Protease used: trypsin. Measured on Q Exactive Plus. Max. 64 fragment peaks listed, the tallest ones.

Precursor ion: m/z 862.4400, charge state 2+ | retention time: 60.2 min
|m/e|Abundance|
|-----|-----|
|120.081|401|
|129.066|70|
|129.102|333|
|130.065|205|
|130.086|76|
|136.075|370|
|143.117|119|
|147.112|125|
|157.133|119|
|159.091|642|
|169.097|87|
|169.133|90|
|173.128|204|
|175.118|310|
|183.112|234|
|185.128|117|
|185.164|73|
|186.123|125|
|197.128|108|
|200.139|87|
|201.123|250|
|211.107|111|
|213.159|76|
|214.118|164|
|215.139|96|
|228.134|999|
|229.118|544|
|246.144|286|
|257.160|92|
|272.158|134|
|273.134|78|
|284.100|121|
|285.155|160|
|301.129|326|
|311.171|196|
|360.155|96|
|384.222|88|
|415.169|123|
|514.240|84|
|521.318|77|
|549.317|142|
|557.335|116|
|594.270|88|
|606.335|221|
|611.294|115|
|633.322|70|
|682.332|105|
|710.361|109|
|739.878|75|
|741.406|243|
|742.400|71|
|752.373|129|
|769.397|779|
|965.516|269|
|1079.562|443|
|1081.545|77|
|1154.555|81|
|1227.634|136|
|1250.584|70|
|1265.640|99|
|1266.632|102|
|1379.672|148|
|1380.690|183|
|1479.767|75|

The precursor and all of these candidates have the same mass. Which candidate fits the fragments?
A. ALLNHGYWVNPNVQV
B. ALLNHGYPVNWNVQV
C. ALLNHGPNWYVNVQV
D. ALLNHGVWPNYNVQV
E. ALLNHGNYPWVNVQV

ALLNHGYPVNWNVQV, listed as B.

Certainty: 0.90
Fragment ions: immonium Y at 136.075 | a2 at 157.133 | immonium W at 159.091 | b2 at 185.128 | y2-H2O at 228.134 | y2-NH3 at 229.118 | y2 at 246.144 | int PVN at 311.171 | int NWN at 415.169 | int VNWN at 514.240 | a5 at 521.318 | b5 at 549.317 | b6 at 606.335 | int PVNWN at 611.294 | b11²⁺ at 633.322 | int PVNWNV at 710.361 | b13²⁺ at 739.878 | a7 at 741.406 | b7-NH3 at 752.373 | b7 at 769.397 | b9 at 965.516 | b10 at 1079.562 | b11 at 1265.640 | b11 isotope at 1266.632 | b12 at 1379.672